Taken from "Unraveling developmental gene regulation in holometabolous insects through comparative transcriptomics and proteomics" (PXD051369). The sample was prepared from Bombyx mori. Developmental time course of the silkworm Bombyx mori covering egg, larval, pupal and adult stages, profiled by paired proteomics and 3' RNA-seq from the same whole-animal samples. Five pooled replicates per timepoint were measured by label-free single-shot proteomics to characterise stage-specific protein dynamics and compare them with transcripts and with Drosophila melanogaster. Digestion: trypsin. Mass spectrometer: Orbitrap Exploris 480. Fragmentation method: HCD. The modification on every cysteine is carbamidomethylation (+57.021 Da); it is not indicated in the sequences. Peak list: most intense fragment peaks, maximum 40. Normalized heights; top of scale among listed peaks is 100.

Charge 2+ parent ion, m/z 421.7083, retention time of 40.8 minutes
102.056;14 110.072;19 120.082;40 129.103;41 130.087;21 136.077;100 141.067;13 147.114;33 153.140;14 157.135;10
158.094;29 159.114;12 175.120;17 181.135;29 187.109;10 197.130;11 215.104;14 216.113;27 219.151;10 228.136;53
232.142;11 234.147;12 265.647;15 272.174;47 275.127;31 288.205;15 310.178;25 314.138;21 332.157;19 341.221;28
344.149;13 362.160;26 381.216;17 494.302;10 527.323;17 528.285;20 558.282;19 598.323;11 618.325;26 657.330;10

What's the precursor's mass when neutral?
Evaluating 2 × (m/z − 1.00728) gives 841.402 Da.

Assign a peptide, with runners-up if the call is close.
NAEFAYK
Estimated probability: 0.99

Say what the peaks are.
- 147.114: y1
- 310.178: y2
- 381.216: y3
- 528.285: y4
- 657.330: y5
- 129.103: y1-H2O
- 130.087: y1-NH3
- 158.094: a2
- 102.056: Imm-E
- 120.082: Imm-F
- 136.077: Imm-Y